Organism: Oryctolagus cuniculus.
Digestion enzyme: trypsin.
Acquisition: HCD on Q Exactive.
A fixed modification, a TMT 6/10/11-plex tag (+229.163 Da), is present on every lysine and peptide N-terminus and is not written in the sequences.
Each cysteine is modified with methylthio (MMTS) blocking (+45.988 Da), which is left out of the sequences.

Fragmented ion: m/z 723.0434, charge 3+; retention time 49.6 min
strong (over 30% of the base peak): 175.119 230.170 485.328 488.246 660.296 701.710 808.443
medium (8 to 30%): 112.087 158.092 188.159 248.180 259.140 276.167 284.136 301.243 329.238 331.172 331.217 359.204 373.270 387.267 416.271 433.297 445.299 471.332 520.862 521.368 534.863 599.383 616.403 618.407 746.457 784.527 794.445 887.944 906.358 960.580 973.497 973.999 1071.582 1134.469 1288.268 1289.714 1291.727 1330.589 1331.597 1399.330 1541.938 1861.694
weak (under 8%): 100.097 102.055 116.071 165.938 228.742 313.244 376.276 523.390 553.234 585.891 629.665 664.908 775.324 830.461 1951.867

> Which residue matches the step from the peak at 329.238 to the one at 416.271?
The separation is 87.033, consistent with serine (S) at residue mass 87.032.

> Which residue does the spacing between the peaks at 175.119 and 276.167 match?
For a gap of 101.048, the match is threonine (T), with residue mass 101.048.

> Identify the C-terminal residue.
Arginine, i.e. R.

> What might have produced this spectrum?
1. VSKPVVEMDGDEM(+15.99)TR (0.85)
2. VSKPVVEM(+15.99)DGDEMTR (0.15)
The fragments leave the site open.

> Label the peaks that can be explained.
| m/z | ion |
|---|---|
| 102.055 | E immonium |
| 112.087 | R-NH3 immonium |
| 158.092 | y1-NH3 |
| 175.119 | y1 |
| 230.170 | intact tag |
| 259.140 | y2-NH3 |
| 276.167 | y2 |
| 301.243 | a1 |
| 329.238 | b1 |
| 359.204 | y3-CH4SO |
| 387.267 | b3++ |
| 416.271 | b2 |
| 485.328 | b5++ |
| 488.246 | y4-CH4SO |
| 534.863 | b6++ |
| 599.383 | b7++ |
| 660.296 | y6-CH4SO |
| 664.908 | b8++ |
| 701.710 | precursor-CH4SO+++ |
| 775.324 | y7-CH4SO |
| 808.443 | b11++ |
| 906.358 | y8-CH4SO |
| 1134.469 | y10-CH4SO |
| 1330.589 | y12-CH4SO |
| 1331.597 | y12-CH4SO isotope |

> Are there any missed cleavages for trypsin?
No missed sites.